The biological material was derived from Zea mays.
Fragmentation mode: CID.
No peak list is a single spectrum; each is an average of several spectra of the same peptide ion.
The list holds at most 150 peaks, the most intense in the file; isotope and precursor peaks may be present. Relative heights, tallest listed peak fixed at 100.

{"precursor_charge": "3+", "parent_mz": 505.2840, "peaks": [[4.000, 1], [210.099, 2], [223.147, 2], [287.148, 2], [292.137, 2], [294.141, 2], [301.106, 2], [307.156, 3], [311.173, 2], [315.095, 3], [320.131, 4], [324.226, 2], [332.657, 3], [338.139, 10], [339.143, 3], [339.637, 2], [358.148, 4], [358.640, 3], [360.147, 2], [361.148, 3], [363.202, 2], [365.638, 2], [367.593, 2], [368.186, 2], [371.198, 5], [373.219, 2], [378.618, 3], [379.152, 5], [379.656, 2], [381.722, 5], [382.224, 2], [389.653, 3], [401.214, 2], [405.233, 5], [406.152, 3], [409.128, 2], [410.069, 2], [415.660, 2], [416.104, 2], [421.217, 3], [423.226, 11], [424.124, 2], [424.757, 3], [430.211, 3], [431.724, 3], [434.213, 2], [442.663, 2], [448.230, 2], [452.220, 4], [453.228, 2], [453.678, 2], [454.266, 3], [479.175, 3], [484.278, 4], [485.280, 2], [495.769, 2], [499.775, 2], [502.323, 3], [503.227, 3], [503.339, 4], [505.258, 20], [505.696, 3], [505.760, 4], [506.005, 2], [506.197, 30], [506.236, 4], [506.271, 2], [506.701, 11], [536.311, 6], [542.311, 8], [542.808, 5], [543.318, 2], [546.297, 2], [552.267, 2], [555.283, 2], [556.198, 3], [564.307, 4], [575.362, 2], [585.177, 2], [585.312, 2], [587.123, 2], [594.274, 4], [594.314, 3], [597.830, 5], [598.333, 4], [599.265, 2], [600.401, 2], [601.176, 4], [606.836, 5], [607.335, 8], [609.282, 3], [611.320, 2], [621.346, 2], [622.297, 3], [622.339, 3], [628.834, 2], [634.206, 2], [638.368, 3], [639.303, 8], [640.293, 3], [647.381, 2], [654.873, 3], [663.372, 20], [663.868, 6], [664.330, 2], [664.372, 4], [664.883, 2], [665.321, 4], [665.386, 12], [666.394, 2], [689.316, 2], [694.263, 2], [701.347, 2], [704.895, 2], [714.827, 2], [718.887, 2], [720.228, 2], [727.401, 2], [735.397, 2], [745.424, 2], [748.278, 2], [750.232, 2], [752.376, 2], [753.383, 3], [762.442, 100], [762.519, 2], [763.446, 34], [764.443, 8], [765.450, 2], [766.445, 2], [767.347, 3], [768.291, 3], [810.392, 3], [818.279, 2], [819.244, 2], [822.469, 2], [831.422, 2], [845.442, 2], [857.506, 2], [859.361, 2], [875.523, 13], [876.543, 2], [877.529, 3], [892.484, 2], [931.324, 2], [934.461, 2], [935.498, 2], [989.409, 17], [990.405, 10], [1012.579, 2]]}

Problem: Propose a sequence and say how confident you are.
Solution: STLEAHIPYTILR 99%

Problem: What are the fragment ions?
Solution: 320.131 int. EAH-H2O, 338.139 int. EAH, 339.143 int. EAH 13C, 373.219 y6-NH3^2, 381.722 y6^2, 382.224 y6^2 13C, 502.323 y4, 542.311 y9^2, 542.808 y9^2 13C, 543.318 y9^2 13C2, 597.830 y10-H2O^2, 598.333 y10-H2O^2 13C, 606.836 y10^2, 639.303 b6, 647.381 y5-H2O, 654.873 y11-NH3^2, 663.372 y11^2, 663.868 y11^2 13C, 664.372 y11^2 13C2, 664.883 y11^2 13C3, 665.386 y5, 666.394 y5 13C, 704.895 y12-H2O^2, 745.424 y6-NH3, 752.376 b7, 762.442 y6, 763.446 y6 13C, 764.443 y6 13C2, 765.450 y6 13C3, 831.422 b8-H2O, 857.506 y7-H2O, 875.523 y7, 1012.579 y8

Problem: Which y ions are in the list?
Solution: y4, y5, y6, y7, y8, y9, y10 and y11.